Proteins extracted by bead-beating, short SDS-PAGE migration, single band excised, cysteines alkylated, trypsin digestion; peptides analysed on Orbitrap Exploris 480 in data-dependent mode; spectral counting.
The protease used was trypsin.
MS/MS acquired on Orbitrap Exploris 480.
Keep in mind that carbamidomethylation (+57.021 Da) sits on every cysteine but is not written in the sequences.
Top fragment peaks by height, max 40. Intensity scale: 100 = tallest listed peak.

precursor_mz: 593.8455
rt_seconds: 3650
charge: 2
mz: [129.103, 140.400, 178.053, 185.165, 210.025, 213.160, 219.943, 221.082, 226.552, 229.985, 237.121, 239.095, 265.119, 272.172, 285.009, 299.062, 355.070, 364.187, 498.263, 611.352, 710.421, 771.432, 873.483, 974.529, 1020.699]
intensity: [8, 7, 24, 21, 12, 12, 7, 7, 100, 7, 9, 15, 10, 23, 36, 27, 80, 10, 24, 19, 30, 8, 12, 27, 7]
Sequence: LVTYVIPEPR
Estimated probability: 0.99
Lower-ranked matches: none
Molecular formula: C56H91N13O15
Precursor mass error: +0.6 ppm
Bonds covered: 6 of 9
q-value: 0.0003
Assigned peaks: y6 = 710.42; y8 = 974.53; y4 = 498.26; y2 = 272.17; a2 = 185.17; y5 = 611.35; b2 = 213.16; y7 = 873.48; internal-VTY = 364.19